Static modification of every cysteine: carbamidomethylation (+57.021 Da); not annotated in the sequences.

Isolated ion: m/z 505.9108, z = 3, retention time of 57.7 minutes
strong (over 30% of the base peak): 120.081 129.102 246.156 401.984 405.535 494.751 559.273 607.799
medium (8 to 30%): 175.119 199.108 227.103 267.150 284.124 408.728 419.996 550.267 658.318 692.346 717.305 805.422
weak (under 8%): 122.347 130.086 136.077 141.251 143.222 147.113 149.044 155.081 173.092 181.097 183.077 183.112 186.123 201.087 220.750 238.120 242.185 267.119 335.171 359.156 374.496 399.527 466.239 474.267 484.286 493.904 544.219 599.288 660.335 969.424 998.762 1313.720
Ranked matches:
#1 EATPEGDRWVEAR [99%]
Mods: none | Precursor error: -0.5 ppm | Share of listed intensity explained: 58% | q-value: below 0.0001 | Organism: Escherichia coli | Observed mass: 1514.711 Da | Order not fixed by the main ion series: E1-A2, R8-W9, V10-E11
Explained peaks:
a2	173.092
y1	175.119
int TP-H2O	181.097
b2-H2O	183.077
int TP	199.108
b2	201.087
int PE	227.103
y2	246.156
b3-H2O	284.124
y10+++	405.535
y6++	408.728
y7++	466.239
y4	474.267
y8++	494.751
y9-H2O++	550.267
y9++	559.273
y10-NH3++	599.288
y10++	607.799
y11++	658.318

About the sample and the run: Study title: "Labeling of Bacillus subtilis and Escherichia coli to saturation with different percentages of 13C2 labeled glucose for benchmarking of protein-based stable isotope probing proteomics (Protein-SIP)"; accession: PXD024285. The study's record names Escherichia coli and Bacillus subtilis subsp. subtilis 6051-HGW. Cell pellets lysed in SDS/DTT buffer at 95 °C, FASP tryptic digestion; 400-800 ng peptides on C18 precolumn and 50 cm PepMap C18 column, 140 min gradient, Q Exactive Plus, MS1 resolution 70,000, data-dependent MS/MS. Protease for the digest: trypsin. Fragmentation: HCD; instrument: Q Exactive Plus.